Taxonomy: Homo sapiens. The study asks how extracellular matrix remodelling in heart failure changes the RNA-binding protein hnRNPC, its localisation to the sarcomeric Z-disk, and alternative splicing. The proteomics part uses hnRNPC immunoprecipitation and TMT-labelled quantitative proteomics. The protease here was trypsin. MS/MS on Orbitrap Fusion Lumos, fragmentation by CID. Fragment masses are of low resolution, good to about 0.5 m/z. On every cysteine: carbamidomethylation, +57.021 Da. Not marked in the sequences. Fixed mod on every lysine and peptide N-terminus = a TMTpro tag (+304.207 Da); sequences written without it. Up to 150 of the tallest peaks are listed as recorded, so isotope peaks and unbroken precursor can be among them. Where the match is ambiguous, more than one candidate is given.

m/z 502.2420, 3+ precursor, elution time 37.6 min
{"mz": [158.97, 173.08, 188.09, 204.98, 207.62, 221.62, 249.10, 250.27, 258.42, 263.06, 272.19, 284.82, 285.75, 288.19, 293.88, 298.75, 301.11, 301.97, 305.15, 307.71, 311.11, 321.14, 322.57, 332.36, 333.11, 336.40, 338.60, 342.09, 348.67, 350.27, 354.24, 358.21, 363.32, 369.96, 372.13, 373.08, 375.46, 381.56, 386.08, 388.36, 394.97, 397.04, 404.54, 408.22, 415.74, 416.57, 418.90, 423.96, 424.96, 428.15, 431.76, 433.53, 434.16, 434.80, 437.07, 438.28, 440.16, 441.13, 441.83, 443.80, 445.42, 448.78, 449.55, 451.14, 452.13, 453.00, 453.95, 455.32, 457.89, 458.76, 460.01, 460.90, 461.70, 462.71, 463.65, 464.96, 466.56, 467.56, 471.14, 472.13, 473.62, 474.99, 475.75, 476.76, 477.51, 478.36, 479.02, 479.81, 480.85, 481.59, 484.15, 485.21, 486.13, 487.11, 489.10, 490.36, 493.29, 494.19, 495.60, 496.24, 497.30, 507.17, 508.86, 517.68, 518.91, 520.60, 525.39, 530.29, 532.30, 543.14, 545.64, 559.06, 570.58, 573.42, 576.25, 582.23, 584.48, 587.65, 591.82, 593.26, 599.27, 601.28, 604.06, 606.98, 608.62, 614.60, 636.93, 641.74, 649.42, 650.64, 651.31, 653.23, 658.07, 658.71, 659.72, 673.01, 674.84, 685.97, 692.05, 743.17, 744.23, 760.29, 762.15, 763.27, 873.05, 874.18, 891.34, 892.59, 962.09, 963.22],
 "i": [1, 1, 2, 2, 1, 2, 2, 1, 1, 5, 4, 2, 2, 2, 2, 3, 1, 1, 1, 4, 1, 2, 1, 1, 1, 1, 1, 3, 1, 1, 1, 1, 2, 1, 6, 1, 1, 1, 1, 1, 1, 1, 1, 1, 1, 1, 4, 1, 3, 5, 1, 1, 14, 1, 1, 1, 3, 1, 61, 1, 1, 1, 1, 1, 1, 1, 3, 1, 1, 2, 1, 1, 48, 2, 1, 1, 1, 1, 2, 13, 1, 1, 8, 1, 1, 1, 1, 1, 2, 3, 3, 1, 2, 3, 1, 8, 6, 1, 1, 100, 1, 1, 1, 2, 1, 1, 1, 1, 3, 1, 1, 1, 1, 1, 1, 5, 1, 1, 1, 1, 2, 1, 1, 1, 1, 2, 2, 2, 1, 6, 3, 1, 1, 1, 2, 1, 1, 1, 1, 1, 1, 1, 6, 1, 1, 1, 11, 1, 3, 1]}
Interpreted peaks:
p-H2O+++	496.24
b1	441.83
b8+++	434.16
y6	891.34
y5	762.15
b4++	372.13
b8++	650.64
b3++	307.71
b2++	272.19
y8++	532.30
y7++	481.59
y2	342.09
y7	962.09
y3	471.14
y5 M+1	763.27
y7 M+1	963.22
Leading candidate: HTAEYQEHW, very strong, 99%
Modifications: only the fixed ones
Formula: C62[13C]7H94N16[15N]2O20
Calculated mass: 1503.7067 Da
Mass error: -1.7 ppm
Matched intensity: 49%
Bonds covered: 7 of 8
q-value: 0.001
Source protein: Inactive ADP-ribosyltransferase ARH2 (ADPRHL1, Q8NDY3)
Residues: 213-221
Species: Homo sapiens
Neutral mass: 1503.704 Da
Peptide ends: one end was not made by the enzyme